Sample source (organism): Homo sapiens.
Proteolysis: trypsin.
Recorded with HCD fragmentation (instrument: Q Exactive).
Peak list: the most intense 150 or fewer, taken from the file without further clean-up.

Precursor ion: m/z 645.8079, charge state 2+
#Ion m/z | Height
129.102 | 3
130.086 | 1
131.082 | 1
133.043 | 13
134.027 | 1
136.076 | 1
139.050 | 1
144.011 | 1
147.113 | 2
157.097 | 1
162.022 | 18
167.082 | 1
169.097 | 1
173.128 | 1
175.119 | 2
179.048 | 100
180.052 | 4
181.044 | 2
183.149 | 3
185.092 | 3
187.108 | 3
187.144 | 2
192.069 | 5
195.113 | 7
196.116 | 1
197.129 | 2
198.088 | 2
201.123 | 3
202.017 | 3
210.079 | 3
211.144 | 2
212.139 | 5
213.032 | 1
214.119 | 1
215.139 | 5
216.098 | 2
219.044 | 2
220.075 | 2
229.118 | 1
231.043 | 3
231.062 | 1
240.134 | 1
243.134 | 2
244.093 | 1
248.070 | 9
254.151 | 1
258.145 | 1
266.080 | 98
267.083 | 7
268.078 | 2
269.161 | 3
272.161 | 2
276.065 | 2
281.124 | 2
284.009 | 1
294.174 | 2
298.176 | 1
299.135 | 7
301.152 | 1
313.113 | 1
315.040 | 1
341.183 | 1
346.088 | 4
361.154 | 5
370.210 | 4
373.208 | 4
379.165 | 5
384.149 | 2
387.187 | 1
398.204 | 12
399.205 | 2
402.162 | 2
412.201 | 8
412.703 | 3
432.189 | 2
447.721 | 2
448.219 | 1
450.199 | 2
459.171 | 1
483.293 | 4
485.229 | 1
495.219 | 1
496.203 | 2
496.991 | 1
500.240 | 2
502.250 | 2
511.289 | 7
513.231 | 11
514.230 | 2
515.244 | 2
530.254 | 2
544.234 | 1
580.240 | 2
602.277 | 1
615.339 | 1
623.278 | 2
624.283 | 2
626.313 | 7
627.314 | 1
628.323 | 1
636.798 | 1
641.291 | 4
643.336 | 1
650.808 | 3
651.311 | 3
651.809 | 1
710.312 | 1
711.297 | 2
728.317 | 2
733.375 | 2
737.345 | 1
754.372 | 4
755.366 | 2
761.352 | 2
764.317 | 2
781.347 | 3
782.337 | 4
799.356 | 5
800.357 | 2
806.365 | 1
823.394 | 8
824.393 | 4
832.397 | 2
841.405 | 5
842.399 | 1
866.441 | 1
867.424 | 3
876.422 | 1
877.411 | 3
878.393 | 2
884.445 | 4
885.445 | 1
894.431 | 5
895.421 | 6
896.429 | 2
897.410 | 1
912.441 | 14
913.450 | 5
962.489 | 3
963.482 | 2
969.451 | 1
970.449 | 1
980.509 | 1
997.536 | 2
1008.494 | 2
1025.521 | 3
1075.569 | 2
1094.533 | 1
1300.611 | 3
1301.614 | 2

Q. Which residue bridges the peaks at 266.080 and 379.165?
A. The step is 113.085; leucine or isoleucine (L/I) has residue mass 113.084 and matches it.

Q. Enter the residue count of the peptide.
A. 12 residues in total.

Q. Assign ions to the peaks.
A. 179.048 y1; 266.080 y2; 379.165 y3; 450.199 y4; 211.144 b2; 298.176 b3; 511.289 b5; 626.313 b6; 754.372 b7; 841.405 b8; 912.441 b9; 1025.521 b10; 248.070 y2-18; 361.154 y3-18; 432.189 y4-18; 737.345 b7-17; 823.394 b8-18; 894.431 b9-18; 895.421 b9-17; 1008.494 b10-17; 183.149 a2; 483.293 a5; 884.445 a9; 997.536 a10; 636.798 prec-18^2; 157.097 int PS-28; 167.082 int PS-18; 173.128 int LS-28; 185.092 int PS; 198.088 int QS-18; 201.123 int LS; 214.119 int NV; 216.098 int QS; 244.093 int DQ; 254.151 int SAL-18; 272.161 int SAL; 281.124 int PSN-18; 299.135 int PSN; 301.152 int SNV; 398.204 int PSNV; 402.162 int DQSA; 513.231 int PSNVD; 641.291 int PSNVDQ; 133.043 immonium C(cam); 180.052 y1 iso1; 267.083 y2 iso1; 399.205 int PSNV iso1; 514.230 int PSNVD iso1; 627.314 b6 iso1; 824.393 b8-18 iso1; 885.445 a9 iso1; 896.429 b9-17 iso1; 913.450 b9 iso1

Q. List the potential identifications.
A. LPSNVDQSALSC[Carbamidomethyl]
Assignment confidence: 99%

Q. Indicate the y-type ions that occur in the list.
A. y1, y2, y3 and y4.

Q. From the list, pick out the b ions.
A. b2, b3, b5, b6, b7, b8, b9 and b10.

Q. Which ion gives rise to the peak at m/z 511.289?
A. What appears at m/z 511.289 is b5, namely the first 5 residues (LPSNV), charge 1+.